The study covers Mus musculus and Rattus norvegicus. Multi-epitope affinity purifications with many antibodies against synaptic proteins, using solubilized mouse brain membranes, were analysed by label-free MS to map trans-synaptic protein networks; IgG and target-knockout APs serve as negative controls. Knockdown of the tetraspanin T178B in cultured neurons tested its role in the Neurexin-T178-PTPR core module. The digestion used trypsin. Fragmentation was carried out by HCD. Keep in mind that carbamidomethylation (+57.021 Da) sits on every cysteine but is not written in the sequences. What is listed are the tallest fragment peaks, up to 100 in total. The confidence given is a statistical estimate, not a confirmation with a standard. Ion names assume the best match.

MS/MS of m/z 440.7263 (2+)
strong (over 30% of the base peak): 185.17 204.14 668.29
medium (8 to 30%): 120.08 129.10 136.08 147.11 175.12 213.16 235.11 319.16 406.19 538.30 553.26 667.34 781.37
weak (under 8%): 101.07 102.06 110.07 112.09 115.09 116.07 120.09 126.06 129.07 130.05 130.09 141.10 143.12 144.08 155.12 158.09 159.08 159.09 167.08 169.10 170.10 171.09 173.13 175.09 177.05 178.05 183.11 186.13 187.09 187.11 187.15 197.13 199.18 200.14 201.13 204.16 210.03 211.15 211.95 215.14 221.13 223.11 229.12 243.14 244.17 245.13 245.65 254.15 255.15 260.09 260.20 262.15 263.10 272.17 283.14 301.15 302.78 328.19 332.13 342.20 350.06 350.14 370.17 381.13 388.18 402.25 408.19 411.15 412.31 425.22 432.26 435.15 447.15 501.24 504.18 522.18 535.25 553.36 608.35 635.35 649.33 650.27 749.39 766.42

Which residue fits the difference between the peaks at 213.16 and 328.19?
It works out to 115.03, which fits aspartate (D) (residue mass 115.03).

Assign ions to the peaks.
mz,ion
120.08,immonium F
129.10,y1-H2O
130.09,y1-NH3
147.11,y1
185.17,a2
186.13,y2-H2O
187.11,y2-NH3
201.13,internal-ID-CO
204.14,y2
213.16,b2
229.12,internal-ID
235.11,internal-FS
260.09,internal-SDG
263.10,internal-DF
301.15,y3-H2O
319.16,y3
328.19,b3
332.13,internal-DFS-H2O
350.14,internal-DFS
388.18,y4-H2O
406.19,y4
535.25,y5-H2O
553.26,y5
668.29,y6
781.37,y7

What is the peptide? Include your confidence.
VIDFSDGK (confidence 99%)

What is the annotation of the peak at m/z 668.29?
m/z 668.29, ion y6, the last 6 residues (DFSDGK), charge 1+.

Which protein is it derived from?
Ig-like domain-containing protein (A0ABK0LXE8, Rattus norvegicus), residues 239 to 246; number of other genes with the same peptide: 3.

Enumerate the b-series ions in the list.
b2 and b3.

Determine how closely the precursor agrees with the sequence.
Theory gives m/z 440.7242; the error is then +4.8 ppm.